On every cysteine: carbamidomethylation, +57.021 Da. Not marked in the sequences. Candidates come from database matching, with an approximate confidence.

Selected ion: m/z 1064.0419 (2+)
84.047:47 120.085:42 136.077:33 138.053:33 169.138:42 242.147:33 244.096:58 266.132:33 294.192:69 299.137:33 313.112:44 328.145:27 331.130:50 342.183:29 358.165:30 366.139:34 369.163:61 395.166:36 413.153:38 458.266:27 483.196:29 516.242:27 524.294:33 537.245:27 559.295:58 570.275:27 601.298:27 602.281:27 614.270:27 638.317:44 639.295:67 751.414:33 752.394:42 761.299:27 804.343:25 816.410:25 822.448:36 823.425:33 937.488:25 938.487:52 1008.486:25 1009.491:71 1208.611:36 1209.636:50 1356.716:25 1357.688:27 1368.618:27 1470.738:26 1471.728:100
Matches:
* LGAVALYACDRGYSLSAPSR (weak, 60%)
* anything else (weak, 40%)
Observed mass: 2126.069 Da
Peak labels:
Y immonium 136.077
b3 242.147
y3-NH3 342.183
y9 937.488
y11 1208.611
y12 1368.618

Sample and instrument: Taxon: Homo sapiens. Peptides were produced with trypsin as the protease. For these measurements the instrument was TripleTOF 5600.